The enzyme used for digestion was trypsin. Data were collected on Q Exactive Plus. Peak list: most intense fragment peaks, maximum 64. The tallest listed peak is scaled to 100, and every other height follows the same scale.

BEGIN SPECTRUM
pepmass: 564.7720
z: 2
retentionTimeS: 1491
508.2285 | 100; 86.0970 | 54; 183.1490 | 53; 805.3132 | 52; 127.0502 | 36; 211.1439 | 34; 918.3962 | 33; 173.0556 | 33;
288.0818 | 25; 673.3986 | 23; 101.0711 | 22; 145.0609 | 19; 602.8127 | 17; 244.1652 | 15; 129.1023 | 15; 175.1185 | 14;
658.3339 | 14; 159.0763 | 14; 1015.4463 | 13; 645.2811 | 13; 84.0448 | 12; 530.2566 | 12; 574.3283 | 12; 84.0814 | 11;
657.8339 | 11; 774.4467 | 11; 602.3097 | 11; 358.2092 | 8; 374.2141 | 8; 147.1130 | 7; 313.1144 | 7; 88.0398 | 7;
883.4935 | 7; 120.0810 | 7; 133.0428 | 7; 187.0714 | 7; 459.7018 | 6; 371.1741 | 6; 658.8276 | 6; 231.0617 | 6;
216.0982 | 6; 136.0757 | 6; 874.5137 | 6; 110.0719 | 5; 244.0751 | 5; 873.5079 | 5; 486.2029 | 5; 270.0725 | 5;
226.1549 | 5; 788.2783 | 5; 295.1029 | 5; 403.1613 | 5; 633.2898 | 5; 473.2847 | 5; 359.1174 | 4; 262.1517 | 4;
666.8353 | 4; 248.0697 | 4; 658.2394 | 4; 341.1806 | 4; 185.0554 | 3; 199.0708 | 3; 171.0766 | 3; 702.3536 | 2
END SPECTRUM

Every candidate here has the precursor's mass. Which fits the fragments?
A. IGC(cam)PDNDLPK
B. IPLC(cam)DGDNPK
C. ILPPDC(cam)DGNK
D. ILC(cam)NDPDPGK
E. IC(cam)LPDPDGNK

The answer is B.

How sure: high, 99%
Peak labels: 147.11 is y1; 244.17 is y2; 358.21 is y3; 530.26 is y5; 645.28 is y6; 805.31 is y7; 403.16 is y7(2+); 918.40 is y8; 459.70 is y8(2+); 1015.45 is y9; 508.23 is y9(2+); 211.14 is b2; 129.10 is y1-H2O; 226.15 is y2-H2O; 341.18 is y3-NH3; 183.15 is a2; 145.06 is int. DG-CO; 173.06 is int. DG; 288.08 is int. DGD; 371.17 is int. PLC(cam); 486.20 is int. PLC(cam)D; 84.08 is Imm-K-NH3; 86.10 is Imm-L/I; 88.04 is Imm-D; 133.04 is Imm-C(cam)